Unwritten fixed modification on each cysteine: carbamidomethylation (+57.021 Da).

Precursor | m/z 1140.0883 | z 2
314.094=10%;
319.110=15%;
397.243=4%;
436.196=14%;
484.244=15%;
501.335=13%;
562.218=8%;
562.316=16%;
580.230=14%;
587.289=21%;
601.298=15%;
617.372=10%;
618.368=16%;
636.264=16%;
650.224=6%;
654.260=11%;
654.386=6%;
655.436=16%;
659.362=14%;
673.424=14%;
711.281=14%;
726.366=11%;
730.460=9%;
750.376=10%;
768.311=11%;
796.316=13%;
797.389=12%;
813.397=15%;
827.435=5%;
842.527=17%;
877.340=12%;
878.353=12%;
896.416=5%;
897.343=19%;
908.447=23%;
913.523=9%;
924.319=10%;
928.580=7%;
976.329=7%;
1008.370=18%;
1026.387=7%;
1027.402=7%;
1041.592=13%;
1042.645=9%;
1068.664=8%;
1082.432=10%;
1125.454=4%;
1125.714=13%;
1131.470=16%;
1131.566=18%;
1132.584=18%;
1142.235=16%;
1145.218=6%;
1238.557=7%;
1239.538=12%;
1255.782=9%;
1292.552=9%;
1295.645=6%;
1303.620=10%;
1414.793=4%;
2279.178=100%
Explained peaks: 501.335 (y5), 562.218 (b5-18), 580.230 (b5), 842.527 (y8), 897.343 (b8), 1008.370 (b9-18), 1026.387 (b9), 1125.454 (b10), 1131.566 (precursor-17^2+), 1238.557 (b11)
Plausible peptides:
* TFESDTDTEVIAQLIDVALAK | probable
Calculated mass: 2278.1580 Da
Share of listed intensity explained: 16%
Bonds covered: 7 of 20
Protein match: Glutamine--fructose-6-phosphate aminotransferase [isomerizing] (glmS, Q9ABV2)

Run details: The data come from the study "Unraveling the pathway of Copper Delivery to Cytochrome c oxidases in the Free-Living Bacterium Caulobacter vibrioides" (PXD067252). This one is from Caulobacter vibrioides NA1000. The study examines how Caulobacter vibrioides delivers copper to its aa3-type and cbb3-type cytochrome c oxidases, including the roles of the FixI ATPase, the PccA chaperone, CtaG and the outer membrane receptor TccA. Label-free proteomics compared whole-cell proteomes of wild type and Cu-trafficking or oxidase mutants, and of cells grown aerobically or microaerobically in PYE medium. Recorded for this sample: strain: NA1000; material: whole cells. The proteins underwent trypsin digestion. The instrument in this experiment was timsTOF Pro.